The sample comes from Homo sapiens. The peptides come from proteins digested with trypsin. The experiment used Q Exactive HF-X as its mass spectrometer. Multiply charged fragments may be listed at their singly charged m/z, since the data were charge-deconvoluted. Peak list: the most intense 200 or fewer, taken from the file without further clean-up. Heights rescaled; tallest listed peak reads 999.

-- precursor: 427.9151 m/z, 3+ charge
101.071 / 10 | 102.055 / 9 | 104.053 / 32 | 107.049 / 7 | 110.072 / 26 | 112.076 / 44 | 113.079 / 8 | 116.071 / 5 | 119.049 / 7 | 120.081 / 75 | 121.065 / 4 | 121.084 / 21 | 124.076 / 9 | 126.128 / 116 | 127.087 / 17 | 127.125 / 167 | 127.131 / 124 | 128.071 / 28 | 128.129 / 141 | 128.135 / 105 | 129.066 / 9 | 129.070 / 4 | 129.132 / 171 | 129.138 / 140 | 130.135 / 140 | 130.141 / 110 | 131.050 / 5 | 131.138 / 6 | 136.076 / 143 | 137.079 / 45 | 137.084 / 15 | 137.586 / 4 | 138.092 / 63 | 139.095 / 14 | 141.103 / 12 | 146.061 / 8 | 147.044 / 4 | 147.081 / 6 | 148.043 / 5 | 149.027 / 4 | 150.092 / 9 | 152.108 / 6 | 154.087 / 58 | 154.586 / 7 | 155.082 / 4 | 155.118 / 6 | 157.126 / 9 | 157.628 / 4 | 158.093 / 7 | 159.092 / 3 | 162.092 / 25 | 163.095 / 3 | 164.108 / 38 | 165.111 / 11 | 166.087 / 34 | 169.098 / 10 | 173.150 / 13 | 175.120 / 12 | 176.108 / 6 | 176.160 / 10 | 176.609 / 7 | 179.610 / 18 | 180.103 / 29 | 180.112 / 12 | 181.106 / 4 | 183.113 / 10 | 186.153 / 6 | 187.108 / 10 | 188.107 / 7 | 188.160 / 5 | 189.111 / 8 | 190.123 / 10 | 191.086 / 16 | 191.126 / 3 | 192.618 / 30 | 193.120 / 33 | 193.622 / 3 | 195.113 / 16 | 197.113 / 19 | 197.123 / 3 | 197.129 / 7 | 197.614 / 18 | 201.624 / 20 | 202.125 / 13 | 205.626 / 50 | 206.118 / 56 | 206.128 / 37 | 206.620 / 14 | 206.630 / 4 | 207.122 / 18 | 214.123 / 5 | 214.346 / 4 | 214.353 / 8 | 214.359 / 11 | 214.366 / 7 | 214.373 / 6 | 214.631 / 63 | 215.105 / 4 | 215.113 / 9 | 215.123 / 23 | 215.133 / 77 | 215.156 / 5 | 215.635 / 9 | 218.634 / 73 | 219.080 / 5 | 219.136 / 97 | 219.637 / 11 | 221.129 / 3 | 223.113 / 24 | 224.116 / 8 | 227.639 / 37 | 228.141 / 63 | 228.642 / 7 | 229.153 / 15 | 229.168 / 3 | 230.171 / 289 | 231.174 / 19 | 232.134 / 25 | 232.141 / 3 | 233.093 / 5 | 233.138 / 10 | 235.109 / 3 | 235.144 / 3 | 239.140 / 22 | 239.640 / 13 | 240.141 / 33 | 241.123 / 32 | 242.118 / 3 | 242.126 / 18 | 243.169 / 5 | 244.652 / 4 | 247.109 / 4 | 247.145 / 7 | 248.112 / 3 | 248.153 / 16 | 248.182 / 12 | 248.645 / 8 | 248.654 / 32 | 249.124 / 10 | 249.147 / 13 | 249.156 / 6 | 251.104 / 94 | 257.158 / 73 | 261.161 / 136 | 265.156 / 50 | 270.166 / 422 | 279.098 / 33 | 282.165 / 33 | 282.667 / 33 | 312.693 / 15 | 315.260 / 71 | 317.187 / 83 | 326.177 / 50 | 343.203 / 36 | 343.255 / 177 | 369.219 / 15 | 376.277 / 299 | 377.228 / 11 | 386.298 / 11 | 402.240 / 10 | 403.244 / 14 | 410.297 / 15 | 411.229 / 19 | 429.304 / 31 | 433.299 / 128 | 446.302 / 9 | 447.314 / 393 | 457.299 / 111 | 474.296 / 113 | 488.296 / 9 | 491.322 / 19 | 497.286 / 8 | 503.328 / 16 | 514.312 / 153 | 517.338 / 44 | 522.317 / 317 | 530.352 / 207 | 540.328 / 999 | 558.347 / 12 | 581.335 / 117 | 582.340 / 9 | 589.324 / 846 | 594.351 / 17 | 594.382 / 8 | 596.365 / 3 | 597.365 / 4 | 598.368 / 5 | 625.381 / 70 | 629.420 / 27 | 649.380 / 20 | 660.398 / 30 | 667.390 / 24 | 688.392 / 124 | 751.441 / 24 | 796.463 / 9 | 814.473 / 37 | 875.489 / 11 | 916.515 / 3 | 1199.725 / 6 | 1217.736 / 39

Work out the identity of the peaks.
* 376.277 = y1+
* 447.314 = y2+
* 594.351 = y3+
* 343.255 = b1+
* 474.296 = b2+
* 589.324 = b3+
* 688.392 = b4+
* 429.304 = y2-H2O+
* 530.352 = y3-CH4SO+
* 629.420 = y4-CH4SO+
* 875.489 = y6-CH4SO+
* 315.260 = a1+
* 446.302 = a2+
* 660.398 = a4+
* 104.053 = immonium M
* 230.171 = intact tag
* 126.128 = reporter
* 127.125 = reporter
* 127.131 = reporter
* 128.129 = reporter
* 128.135 = reporter
* 129.132 = reporter
* 129.138 = reporter
* 130.135 = reporter
* 130.141 = reporter
* 131.138 = reporter
* 231.174 = intact tag isotope

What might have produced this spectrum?
[TMT6plex]-LMDVM[Oxidation]AK[TMT6plex]
Confidence: 99%
Competing matches: none close

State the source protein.
Splicing factor 3A subunit 3 (SF3A3, Q12874), residues 18 to 24.

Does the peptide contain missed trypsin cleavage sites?
Zero.

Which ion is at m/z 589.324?
The m/z 589.324 peak is b3+, meaning the first 3 residues (LMD), charge 1+.

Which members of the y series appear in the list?
y1, y2 and y3.